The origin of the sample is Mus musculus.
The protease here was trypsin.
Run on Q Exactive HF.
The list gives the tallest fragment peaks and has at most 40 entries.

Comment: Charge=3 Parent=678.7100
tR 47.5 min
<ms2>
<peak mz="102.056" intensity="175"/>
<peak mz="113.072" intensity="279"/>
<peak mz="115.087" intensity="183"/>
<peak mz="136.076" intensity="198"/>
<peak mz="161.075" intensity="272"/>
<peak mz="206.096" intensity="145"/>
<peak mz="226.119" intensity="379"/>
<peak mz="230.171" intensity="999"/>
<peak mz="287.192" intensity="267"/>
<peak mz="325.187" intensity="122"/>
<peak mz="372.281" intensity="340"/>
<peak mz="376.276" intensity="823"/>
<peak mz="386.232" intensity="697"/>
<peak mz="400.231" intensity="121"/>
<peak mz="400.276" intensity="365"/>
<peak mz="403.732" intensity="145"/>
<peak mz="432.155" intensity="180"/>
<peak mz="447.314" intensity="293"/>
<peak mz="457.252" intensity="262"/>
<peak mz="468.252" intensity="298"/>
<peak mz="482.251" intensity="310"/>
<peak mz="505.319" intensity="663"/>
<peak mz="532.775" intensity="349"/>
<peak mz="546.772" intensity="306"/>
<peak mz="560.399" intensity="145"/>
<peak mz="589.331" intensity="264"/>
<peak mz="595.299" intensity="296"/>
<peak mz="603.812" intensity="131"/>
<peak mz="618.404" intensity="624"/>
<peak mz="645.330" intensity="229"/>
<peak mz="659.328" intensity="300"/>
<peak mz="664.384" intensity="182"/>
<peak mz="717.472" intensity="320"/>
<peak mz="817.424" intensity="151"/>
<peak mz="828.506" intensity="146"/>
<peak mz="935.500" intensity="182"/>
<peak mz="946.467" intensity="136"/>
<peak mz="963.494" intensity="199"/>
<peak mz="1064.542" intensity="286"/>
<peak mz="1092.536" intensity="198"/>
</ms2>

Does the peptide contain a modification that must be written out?
Yes, specifically a TMT 6/10/11-plex tag on the N-terminus and a TMT 6/10/11-plex tag on K13.

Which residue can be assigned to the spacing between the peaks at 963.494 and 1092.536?
The match is glutamate (E): gap 129.042, residue mass 129.043.

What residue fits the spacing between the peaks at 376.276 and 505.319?
The separation is 129.043, consistent with glutamate (E) at residue mass 129.043.

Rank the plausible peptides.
{"[TMT6plex]-RYGPMEEPQVIEK[TMT6plex]": "high, 99%"}

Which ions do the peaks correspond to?
102.056 = imm. E, 136.076 = imm. Y, 226.119 = int(PQ), 230.171 = whole tag, 325.187 = int(PQV), 376.276 = y1, 482.251 = b6^2+, 505.319 = y2, 546.772 = b7^2+, 589.331 = b3-17, 595.299 = b8^2+, 618.404 = y3, 659.328 = b9^2+, 717.472 = y4, 817.424 = b5-17, 828.506 = y5-17, 935.500 = a6, 946.467 = b6-17, 963.494 = b6, 1064.542 = a7, 1092.536 = b7

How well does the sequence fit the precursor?
Calculated m/z: 678.7080; error: +3.0 ppm.

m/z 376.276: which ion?
At m/z 376.276 the ion is y1, which denotes the last residue (K), charge 1+.

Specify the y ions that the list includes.
y1, y2, y3 and y4.

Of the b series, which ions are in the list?
b6, b7, b8 and b9.